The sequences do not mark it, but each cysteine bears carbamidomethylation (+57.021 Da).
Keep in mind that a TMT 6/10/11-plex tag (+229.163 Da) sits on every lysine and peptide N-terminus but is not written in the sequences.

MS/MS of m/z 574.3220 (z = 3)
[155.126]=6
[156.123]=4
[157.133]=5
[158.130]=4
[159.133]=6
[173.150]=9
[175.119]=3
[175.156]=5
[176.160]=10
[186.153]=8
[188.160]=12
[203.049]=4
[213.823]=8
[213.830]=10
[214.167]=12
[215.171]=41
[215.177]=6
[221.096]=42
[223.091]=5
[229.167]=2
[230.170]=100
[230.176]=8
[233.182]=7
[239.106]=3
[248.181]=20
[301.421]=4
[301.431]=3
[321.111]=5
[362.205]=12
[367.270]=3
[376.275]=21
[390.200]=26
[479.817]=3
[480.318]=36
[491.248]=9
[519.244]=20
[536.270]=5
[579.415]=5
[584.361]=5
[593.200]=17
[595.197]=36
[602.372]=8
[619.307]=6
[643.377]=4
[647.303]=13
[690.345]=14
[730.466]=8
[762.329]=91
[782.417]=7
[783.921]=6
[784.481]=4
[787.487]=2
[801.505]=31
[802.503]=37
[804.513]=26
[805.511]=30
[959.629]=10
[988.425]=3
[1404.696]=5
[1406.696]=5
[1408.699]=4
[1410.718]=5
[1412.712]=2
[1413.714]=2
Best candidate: CEQDPEKK, very high
Elemental formula: C65[13C]12H128N15[15N]3O23S
Calculated mass: 1719.9434 Da
Intensity explained: 41%
Bonds covered: 6 of 7
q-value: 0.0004
Protein match: Exocyst complex component 8 (Exoc8, Q6PGF7)
Location: 655-662
Species: Mus musculus
Order not fixed by the main ion series: P5-E6
Annotation: 376.275: y1 +K, 367.270: y2++ +K, 959.629: y4 +PE, 480.318: y4++, 390.200: b1 +C, 519.244: b2 +E, 647.303: b3 +Q, 762.329: b4 +D, 988.425: b6 +PE, 362.205: a1, 491.248: a2, 619.307: a3, 584.361: int. PEK, 230.170: tag ion

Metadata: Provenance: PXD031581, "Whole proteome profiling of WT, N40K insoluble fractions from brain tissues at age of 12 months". Species of origin: Mus musculus. Sample details: run type: fraction series; material: hippocampus; time: 12 months of age; extract: RIPA-insoluble fraction (8 M urea, 2% SDS); tmt mix: wild type and N40K transgenic; fraction: 28. Proteins were cut into peptides with trypsin. Acquisition details: instrument Q Exactive HF, fragmentation HCD.